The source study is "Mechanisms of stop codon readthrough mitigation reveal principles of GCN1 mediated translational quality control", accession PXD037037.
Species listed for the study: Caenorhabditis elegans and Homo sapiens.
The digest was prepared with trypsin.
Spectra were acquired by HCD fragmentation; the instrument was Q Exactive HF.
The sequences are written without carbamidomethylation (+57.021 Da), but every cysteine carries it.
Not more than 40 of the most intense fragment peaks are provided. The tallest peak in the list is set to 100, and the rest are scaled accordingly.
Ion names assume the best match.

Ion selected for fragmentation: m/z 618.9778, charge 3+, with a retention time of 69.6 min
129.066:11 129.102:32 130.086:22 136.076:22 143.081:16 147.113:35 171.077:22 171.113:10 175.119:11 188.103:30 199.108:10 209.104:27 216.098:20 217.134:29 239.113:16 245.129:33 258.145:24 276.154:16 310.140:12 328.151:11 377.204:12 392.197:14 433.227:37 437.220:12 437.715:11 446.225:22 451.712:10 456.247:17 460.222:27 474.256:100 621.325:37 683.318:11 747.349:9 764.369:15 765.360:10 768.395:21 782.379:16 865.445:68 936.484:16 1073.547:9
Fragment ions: 147.113 is y1, 276.154 is y2, 377.204 is y3, 474.256 is y4, 621.325 is y5, 768.395 is y6, 865.445 is y7, 433.227 is y7^2+, 936.484 is y8, 1073.547 is y9, 216.098 is b2, 683.318 is b6, 782.379 is b7, 460.222 is b8^2+, 129.102 is y1-H2O, 130.086 is y1-NH3, 258.145 is y2-H2O, 456.247 is y4-H2O, 764.369 is b7-H2O, 765.360 is b7-NH3, 451.712 is b8-NH3^2+, 188.103 is a2, 171.113 is internal PT-CO, 199.108 is internal PT, 209.104 is internal HA, 217.134 is internal PF-CO, 239.113 is internal TH, 245.129 is internal PF, 310.140 is internal PTE-H2O, 328.151 is internal PTE, 392.197 is internal PFF
Candidate: NTQTHTVHAPFFPTEK
Assignment confidence: very strong, 99%
Elemental formula: C84H123N23O25
Calculated mass: 1853.9060 Da
Intensity explained: 85%
Bond coverage: 11 of 15
From protein: J domain-containing protein (dnj-29, Q9U1V9)
Residues: 626-641
Protein's organism: Caenorhabditis elegans